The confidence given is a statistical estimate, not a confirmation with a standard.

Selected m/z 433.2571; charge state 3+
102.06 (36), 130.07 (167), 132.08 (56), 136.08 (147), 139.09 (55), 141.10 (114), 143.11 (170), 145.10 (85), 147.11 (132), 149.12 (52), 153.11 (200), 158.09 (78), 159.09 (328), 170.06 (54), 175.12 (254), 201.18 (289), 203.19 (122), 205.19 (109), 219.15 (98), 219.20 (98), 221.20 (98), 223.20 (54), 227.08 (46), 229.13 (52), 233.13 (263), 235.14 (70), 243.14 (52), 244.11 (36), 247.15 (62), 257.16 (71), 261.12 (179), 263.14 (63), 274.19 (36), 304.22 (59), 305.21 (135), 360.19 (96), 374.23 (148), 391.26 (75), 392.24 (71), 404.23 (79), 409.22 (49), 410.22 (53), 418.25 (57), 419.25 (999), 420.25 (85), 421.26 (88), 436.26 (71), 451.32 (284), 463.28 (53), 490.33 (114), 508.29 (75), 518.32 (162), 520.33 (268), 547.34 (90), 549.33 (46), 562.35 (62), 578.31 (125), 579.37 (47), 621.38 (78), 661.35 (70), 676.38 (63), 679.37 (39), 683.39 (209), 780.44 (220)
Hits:
1) [iTRAQ8plex]-NVPYVFVR - 99%
Monoisotopic mass: 1296.7497 Da
Share of listed intensity explained: 39%
Cleavages seen: 7 of 7
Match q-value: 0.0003
Protein: NHP2-like protein 1 (SNU13, P55769)
Protein positions: 77-84
Organism: Homo sapiens
Interpreted peaks:
136.08: imm. Y
158.09: y1-NH3
175.12: y1
257.16: y2-NH3
274.19: y2
305.21: cleaved tag
360.19: int VPY
391.26: a1
404.23: y3-NH3
419.25: b1
421.26: y3
490.33: a2
518.32: b2
520.33: y4
683.39: y5
780.44: y6

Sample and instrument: The origin of the sample is Homo sapiens. Conditions of this sample: strain: Calu-3; material: cells. Proteins were subjected to digestion with trypsin. The mass spectrometer was TripleTOF 5600.